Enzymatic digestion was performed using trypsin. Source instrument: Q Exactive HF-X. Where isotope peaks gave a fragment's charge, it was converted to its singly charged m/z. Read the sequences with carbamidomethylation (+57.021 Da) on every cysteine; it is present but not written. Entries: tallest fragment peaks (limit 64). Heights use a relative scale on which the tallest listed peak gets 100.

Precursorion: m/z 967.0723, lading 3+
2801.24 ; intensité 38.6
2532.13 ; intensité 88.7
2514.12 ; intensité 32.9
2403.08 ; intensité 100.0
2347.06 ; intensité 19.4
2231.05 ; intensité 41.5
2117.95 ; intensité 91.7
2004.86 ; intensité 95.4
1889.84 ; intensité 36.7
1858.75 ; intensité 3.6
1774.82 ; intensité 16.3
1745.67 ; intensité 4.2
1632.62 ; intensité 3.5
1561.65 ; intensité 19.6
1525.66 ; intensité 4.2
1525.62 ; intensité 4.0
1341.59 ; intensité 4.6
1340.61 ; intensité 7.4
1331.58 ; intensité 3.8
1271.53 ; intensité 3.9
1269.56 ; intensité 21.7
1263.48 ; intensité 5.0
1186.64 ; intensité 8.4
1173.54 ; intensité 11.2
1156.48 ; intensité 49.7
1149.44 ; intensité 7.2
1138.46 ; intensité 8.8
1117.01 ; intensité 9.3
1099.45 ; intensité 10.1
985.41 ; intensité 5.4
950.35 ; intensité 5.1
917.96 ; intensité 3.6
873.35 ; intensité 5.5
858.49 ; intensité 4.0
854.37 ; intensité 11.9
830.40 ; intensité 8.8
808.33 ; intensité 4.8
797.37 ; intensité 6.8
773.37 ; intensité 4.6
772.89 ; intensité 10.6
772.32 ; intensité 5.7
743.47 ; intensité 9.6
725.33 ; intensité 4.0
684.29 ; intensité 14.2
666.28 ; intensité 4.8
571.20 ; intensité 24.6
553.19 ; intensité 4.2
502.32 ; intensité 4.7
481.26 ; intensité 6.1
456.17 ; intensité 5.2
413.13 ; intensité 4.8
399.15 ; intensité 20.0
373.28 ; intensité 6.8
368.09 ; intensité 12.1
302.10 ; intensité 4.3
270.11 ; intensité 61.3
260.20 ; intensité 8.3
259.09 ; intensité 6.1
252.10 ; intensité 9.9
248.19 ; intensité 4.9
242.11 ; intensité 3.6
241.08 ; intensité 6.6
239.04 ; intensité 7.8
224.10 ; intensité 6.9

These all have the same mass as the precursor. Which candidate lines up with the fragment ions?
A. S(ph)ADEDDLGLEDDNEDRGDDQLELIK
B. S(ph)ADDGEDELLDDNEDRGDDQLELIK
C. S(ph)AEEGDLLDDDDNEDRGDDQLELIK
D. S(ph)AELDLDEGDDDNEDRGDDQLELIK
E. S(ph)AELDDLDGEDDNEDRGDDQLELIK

Best fit: C
Match counts for b and y ions: 10 for A, 10 for B, 18 for C, 13 for D and 12 for E.

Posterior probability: 0.99
Fragment matches:
b2	239.04
EE-H2O internal	241.08
EE internal	259.09
y2	260.20
b3-H3PO4	270.11
EGD internal	302.10
b3	368.09
y3	373.28
b4-H3PO4	399.15
b5-H3PO4	456.17
y4	502.32
b6-H3PO4	571.20
b7-H3PO4	684.29
y6	743.47
y13²⁺	772.89
b8-H3PO4	797.37
y14²⁺	830.40
y7	858.49
y20²⁺	1173.54
y10	1186.64
b23-H3PO4²⁺	1271.53
y15	1774.82
y16	1889.84
y17	2004.86
y18	2117.95
y19	2231.05
y21	2403.08
y22-H2O	2514.12
y22	2532.13